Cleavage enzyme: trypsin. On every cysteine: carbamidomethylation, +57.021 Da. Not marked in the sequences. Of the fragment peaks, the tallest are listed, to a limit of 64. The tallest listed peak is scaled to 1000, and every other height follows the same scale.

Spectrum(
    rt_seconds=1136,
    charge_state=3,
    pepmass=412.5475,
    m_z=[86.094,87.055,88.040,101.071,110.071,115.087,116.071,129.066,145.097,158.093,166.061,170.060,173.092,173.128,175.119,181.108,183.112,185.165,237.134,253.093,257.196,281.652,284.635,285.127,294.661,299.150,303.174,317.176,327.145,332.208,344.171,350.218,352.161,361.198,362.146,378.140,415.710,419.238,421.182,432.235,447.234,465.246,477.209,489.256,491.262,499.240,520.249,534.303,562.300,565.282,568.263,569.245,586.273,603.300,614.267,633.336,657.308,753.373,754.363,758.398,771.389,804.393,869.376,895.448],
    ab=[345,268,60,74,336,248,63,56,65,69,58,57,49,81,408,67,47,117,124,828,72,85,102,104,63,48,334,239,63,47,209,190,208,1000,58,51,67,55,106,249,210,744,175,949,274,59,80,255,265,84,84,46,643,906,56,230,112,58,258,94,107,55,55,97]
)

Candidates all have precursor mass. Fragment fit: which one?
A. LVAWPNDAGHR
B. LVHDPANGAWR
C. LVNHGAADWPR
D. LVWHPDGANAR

Answer: B
How many b and y ions match? 1 for A, 12 for B, 1 for C and 2 for D.

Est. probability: 0.99
Peak identities: 86.094 = imm(L/I); 87.055 = imm(N); 88.040 = imm(D); 101.071 = int(GA-CO); 110.071 = imm(H); 129.066 = int(GA); 158.093 = y1-NH3; 175.119 = y1; 185.165 = a2; 237.134 = int(VH); 253.093 = int(HD); 281.652 = b5^2; 332.208 = b3-H2O; 344.171 = y2-NH3; 350.218 = b3; 352.161 = int(VHD); 361.198 = y2; 421.182 = int(HDPA); 432.235 = y3; 447.234 = b4-H2O; 465.246 = b4; 489.256 = y4; 534.303 = a5; 562.300 = b5; 586.273 = y5-NH3; 603.300 = y5; 633.336 = b6; 657.308 = y6-NH3; 754.363 = y7-NH3; 771.389 = y7; 804.393 = b8